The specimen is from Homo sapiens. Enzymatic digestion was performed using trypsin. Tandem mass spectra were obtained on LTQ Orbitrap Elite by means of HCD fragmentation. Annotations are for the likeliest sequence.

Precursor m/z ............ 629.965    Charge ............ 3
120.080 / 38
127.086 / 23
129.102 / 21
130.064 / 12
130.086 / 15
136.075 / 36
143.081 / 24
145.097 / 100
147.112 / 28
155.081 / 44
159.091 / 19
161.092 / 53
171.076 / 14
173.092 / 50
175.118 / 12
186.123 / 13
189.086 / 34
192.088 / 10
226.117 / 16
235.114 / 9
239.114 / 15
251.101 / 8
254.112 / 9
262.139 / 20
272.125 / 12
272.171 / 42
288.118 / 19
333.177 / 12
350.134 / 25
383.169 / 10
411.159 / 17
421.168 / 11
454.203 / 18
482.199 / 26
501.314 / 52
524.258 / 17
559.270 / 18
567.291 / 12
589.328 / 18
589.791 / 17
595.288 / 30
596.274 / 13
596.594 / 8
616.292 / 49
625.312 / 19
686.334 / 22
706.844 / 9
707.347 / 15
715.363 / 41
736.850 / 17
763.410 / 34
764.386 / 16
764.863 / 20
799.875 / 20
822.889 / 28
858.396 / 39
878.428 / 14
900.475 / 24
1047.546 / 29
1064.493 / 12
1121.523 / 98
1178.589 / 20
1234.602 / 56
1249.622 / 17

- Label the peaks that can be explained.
  147.112 = y1+ +K, 262.139 = y2+ +D, 333.177 = y3+ +A, 559.270 = y5+ +PE, 616.292 = y6+ +G, 715.363 = y7+ +V, 900.475 = y8+ +K[Carbamidomethyl], 1047.546 = y9+ +F, 1178.589 = y10+ +M, 589.791 = y10++, 1249.622 = y11+ +A, 625.312 = y11++, 706.844 = y12++ +Y, 799.875 = y14++ +AD, 189.086 = b2+ +TS, 129.102 = y1-H2O+, 130.086 = y1-NH3+, 171.076 = b2-H2O+, 272.125 = b3-H2O+, 161.092 = a2+, 288.118 = int. TAD, 350.134 = int. ADY, 421.168 = int. ADYA, 120.080 = imm(F), 136.075 = imm(Y)

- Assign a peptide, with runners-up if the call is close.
  TSTADYAMFK[Carbamidomethyl]VGPEADK, fairly high